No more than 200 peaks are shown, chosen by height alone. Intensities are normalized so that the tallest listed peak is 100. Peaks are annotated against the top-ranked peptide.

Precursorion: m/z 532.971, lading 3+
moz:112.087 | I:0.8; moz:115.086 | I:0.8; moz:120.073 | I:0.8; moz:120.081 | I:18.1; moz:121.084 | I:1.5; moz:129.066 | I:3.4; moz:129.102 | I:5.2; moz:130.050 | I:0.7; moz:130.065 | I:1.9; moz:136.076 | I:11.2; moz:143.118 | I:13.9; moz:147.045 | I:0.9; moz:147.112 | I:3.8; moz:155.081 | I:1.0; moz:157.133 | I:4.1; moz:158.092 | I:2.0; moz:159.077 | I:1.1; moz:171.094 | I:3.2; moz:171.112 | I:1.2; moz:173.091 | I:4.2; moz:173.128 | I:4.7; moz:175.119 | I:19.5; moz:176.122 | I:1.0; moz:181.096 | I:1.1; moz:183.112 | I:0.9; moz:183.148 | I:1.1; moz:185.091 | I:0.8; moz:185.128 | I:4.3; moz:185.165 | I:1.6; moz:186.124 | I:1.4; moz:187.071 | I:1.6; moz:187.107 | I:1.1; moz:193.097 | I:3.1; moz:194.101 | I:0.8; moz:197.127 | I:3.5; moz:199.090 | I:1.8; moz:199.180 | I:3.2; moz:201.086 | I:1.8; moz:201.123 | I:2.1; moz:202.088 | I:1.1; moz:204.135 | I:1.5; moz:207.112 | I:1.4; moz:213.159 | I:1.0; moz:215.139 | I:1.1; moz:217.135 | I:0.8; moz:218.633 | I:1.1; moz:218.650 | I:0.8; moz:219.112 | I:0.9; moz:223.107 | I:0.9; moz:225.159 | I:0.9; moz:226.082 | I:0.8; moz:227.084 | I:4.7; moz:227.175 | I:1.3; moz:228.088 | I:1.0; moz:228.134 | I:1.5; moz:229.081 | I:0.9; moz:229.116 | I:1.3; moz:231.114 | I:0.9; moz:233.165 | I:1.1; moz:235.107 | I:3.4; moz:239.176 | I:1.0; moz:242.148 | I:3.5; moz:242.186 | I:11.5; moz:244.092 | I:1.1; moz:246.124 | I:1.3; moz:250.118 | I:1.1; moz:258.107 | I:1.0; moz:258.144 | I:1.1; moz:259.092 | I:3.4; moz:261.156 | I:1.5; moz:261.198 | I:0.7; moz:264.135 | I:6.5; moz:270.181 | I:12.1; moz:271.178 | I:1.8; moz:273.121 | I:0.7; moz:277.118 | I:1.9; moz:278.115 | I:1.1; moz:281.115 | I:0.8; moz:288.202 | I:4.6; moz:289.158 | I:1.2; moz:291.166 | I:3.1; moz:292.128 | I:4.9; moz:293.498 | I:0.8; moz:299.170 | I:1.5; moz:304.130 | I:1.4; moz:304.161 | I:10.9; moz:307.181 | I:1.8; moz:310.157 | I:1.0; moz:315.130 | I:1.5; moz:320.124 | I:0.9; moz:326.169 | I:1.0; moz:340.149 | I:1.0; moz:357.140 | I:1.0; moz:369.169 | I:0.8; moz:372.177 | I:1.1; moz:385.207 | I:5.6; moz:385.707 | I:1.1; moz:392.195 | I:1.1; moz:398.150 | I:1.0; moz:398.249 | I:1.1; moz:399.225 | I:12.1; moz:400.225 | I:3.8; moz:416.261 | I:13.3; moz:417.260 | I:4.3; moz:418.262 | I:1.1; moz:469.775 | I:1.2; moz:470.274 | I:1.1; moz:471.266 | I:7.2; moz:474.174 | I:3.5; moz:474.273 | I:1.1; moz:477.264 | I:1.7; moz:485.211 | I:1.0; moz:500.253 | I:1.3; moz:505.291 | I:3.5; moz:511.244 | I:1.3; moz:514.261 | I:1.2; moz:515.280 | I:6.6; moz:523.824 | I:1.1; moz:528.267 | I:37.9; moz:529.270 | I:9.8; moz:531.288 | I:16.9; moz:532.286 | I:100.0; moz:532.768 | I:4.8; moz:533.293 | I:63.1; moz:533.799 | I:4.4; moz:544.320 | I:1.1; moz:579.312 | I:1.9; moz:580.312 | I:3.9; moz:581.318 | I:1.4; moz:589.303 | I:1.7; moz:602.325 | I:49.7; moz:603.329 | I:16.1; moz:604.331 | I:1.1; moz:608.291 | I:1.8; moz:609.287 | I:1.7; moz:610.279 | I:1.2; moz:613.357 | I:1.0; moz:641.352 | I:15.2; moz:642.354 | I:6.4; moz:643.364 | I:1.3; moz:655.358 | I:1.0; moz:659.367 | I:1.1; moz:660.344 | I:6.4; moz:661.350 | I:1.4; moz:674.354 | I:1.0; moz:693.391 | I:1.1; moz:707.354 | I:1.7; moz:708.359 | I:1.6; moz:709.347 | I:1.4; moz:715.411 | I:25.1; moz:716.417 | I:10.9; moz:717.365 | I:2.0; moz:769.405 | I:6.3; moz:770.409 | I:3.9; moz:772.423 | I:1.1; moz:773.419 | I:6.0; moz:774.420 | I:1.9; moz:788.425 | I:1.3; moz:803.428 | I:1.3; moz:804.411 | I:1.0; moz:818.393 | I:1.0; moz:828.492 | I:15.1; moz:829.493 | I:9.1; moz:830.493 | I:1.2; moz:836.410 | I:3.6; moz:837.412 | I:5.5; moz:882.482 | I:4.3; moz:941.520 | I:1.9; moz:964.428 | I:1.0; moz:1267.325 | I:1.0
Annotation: [(112.087, "immonium R-17"), (143.118, "a_1"), (157.133, "int LA-28"), (158.092, "y_1-17"), (159.077, "int AD-28"), (171.112, "b_1"), (175.119, "y_1"), (176.122, "y_1 M+1"), (185.128, "int LA"), (187.071, "int AD"), (199.180, "int LL-28"), (201.123, "int VE-28"), (227.175, "int LL"), (229.116, "int VE"), (242.148, "int IQ"), (242.186, "a_2"), (244.092, "int DQ"), (259.092, "int EE"), (270.181, "b_2"), (271.178, "y_2-17"), (288.202, "y_2"), (315.130, "int ADQ"), (372.177, "int EEI"), (398.249, "y_3-18"), (399.225, "b_3"), (400.225, "b_3 M+1"), (416.261, "y_3"), (417.260, "y_3 M+1"), (418.262, "y_3 M+2"), (469.775, "y_8-18^2+"), (470.274, "y_8-18^2+ M+1"), (514.261, "y_4-17"), (528.267, "b_4"), (529.270, "b_4 M+1"), (531.288, "y_4"), (602.325, "y_5"), (603.329, "y_5 M+1"), (604.331, "y_5 M+2"), (613.357, "a_5"), (641.352, "b_5"), (642.354, "b_5 M+1"), (655.358, "y_11-18^2+"), (715.411, "y_6"), (716.417, "y_6 M+1"), (769.405, "b_6"), (770.409, "b_6 M+1"), (828.492, "y_7"), (829.493, "y_7 M+1"), (830.493, "y_7 M+2"), (882.482, "b_7")]
Matches:
  [Carbamidomethyl]-IVEEIQLLADQLR [0.90]
PTMs: carbamidomethylation on the N-terminus
Bonds covered: 12 of 12
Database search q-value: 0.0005
Observed mass: 1595.891 Da
Order not fixed by the main ion series: none

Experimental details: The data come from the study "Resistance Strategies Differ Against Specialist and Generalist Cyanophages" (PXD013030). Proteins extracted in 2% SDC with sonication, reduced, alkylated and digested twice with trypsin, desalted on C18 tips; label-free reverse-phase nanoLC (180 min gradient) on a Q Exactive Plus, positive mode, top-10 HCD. The digest was prepared with trypsin. Fragmentation method: HCD.